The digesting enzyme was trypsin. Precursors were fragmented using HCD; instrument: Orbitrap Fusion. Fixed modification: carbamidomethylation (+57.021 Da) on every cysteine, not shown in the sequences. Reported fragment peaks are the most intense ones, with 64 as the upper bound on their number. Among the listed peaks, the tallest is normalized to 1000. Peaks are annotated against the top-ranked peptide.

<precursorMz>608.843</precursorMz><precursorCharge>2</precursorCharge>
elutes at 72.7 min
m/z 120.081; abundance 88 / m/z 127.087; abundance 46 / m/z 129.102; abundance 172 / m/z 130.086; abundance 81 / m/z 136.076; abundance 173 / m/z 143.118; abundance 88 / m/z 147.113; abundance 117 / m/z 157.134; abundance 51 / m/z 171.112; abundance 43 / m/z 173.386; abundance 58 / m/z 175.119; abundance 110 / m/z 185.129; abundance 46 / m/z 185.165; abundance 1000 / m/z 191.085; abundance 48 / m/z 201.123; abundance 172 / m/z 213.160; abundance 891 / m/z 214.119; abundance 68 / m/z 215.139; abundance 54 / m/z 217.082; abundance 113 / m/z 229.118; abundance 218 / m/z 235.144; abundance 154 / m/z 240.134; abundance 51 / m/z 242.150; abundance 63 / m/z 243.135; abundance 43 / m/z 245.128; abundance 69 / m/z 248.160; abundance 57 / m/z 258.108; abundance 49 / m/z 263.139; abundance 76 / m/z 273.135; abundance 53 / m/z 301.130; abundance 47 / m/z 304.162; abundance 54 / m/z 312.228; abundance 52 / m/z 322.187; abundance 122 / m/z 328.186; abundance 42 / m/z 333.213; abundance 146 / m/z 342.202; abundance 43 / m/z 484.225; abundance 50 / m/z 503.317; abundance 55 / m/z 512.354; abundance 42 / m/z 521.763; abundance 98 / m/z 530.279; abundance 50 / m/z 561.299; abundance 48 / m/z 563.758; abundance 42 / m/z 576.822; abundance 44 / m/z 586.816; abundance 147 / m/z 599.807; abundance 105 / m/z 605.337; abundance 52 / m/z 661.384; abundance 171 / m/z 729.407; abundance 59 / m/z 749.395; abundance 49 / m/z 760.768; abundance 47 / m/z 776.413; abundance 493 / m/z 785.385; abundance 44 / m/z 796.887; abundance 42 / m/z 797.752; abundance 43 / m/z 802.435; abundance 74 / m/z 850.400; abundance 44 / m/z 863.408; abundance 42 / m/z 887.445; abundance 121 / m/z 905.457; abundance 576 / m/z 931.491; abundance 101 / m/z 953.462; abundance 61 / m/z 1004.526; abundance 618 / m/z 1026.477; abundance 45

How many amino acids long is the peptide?
The peptide has 12 residues.

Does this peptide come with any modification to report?
Yes, the peptide has deamidation on N5.

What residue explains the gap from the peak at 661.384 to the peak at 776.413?
The gap is 115.029, which matches asparagine (N) with deamidation, residue mass 115.027.

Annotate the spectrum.
147.113 (y1); 333.213 (y3); 503.317 (y5); 661.384 (y7); 776.413 (y8); 905.457 (y9); 1004.526 (y10); 213.160 (b2); 312.228 (b3); 129.102 (y1-H2O); 130.086 (y1-NH3); 887.445 (y9-H2O); 185.165 (a2); 143.118 (int(GI-CO)); 171.112 (int(GI)); 201.123 (int(IS)); 229.118 (int(VE)); 342.202 (int(LVE))

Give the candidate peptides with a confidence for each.
VLVEN(+0.98)GTGISVK
Confidence: firm, 99%

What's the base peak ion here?
The peak at m/z 185.165 is assigned to a2, which represents the first 2 residues (VL), charge 1+, minus CO.

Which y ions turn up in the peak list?
y1, y3, y5, y7, y8, y9 and y10.

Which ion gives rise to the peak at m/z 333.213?
For m/z 333.213, the assignment is y3: the last 3 residues (SVK), charge 1+.

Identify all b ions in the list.
b2 and b3.